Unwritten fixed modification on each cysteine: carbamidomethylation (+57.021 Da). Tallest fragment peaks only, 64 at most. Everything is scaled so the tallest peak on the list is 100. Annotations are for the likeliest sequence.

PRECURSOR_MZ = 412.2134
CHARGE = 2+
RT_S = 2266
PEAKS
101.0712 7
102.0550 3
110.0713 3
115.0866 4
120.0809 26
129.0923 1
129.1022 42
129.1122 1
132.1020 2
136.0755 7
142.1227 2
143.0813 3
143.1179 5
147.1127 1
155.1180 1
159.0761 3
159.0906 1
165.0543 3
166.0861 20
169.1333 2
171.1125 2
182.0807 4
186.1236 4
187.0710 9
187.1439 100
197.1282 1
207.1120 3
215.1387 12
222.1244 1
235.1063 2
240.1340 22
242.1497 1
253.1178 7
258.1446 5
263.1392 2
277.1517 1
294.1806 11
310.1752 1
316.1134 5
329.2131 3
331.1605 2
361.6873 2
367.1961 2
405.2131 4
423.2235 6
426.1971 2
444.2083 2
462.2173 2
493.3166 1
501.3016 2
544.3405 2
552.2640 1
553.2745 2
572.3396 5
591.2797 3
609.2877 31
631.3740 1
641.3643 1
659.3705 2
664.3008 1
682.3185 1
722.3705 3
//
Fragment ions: {"166.0861": "y(1)", "294.1806": "y(2)", "423.2235": "y(3)", "552.2640": "y(4)", "609.2877": "y(5)", "722.3705": "y(6)", "361.6873": "y(6)++", "215.1387": "b(2)", "277.1517": "y(2)-NH3", "405.2131": "y(3)-H2O", "591.2797": "y(5)-H2O", "197.1282": "b(2)-H2O", "187.1439": "a(2)", "143.1179": "int(LG-CO)", "159.0761": "int(GE-CO)", "171.1125": "int(LG)", "187.0710": "int(GE)", "240.1340": "int(EK-H2O)", "258.1446": "int(EK)", "316.1134": "int(GEE)", "444.2083": "int(GEEK)", "102.0550": "E immonium", "120.0809": "F immonium"}
Peptide: TLGEEKF
Confidence in the match: 0.99
Other candidates: none
Mods: none; Elemental formula: C37H58N8O13; Error: -0.1 ppm; Matched intensity: 67%; Bonds covered: 6 of 6; Residues whose order the peaks leave open: none

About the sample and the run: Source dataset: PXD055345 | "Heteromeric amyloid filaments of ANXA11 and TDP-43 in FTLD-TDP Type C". The sample originates from Homo sapiens. The sample: material: prefrontal cortex, sarkosyl-insoluble filament extract; clinical group: FTLD-TDP type C; extract: sarkosyl-insoluble, chymotrypsin digest; fraction: 1. The protein sample was treated with chymotrypsin for digestion. Setup: Q Exactive Plus, HCD.